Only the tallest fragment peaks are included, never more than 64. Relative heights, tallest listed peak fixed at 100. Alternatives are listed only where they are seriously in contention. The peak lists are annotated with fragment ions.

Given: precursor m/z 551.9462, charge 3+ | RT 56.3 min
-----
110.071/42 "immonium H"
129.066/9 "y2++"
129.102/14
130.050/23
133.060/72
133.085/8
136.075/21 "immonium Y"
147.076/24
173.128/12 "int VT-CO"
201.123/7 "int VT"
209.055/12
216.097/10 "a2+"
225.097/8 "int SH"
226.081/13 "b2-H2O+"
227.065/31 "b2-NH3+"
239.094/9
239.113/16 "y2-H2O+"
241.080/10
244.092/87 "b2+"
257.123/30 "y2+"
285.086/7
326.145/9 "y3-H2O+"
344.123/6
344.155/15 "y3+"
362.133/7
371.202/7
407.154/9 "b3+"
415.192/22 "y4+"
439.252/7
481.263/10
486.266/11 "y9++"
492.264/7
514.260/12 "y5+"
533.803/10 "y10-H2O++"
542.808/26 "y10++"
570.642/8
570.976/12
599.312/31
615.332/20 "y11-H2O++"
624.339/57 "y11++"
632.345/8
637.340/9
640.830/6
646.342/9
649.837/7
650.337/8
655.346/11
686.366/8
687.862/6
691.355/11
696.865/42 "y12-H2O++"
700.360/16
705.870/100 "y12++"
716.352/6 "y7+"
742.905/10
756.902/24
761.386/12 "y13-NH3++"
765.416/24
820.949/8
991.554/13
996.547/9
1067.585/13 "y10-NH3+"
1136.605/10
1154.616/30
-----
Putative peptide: DQYYLRVTTVASHT, 0.99
Calculated mass: 1652.8158 Da | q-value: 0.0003

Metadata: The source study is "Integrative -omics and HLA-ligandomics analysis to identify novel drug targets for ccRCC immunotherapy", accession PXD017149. This sample is of Homo sapiens origin. Experimental condition: material: tumor tissue; clinical group: clear cell renal cell carcinoma; extract: HLA class II peptides (Tü39 and L243 immunoprecipitation). Digestion protocol: none (no protease). Instrument: LTQ Orbitrap, HCD.